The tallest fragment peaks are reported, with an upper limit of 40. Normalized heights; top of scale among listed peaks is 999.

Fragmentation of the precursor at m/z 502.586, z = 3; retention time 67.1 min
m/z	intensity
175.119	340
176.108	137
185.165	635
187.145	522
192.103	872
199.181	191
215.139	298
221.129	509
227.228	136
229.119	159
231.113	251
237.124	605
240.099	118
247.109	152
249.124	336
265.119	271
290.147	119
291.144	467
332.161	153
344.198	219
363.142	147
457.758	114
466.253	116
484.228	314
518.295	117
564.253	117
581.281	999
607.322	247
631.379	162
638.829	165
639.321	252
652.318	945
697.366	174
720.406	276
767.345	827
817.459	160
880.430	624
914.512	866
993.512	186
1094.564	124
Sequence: YTFTIIDAPGHRD
Confidence: 99%
Mods: none
Calculated mass: 1504.7310 Da
Matched intensity: 58%
Cleavages seen: 9 of 12
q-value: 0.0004
Source protein: Elongation factor 1-alpha (eef1a1l3, Q7ZWA1)
Protein's organism: Danio rerio
Neutral mass: 1504.736 Da
Specificity: one end was not made by the enzyme
Residues the ladder does not order: Y1-T2, G10-H11, R12-D13
Interpreted peaks:
175.119	340	none
176.108	137	none
185.165	635	none
187.145	522	int. TI-CO
192.103	872	none
199.181	191	none
215.139	298	int. TI
221.129	509	int. TF-CO
227.228	136	none
229.119	159	int. ID
231.113	251	int. TF-H2O
237.124	605	a2
240.099	118	none
247.109	152	b2-H2O
249.124	336	int. TF
265.119	271	b2
290.147	119	y2
291.144	467	y5^2
332.161	153	none
344.198	219	none
363.142	147	none
457.758	114	none
466.253	116	none
484.228	314	y4
518.295	117	none
564.253	117	y5-NH3
581.281	999	y5
607.322	247	none
631.379	162	none
638.829	165	none
639.321	252	none
652.318	945	y6
697.366	174	none
720.406	276	none
767.345	827	y7
817.459	160	none
880.430	624	y8
914.512	866	none
993.512	186	y9
1094.564	124	y10

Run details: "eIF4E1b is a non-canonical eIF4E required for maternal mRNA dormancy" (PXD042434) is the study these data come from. organism=Danio rerio. Enzyme used for proteolysis: trypsin. Fragmentation technique: HCD.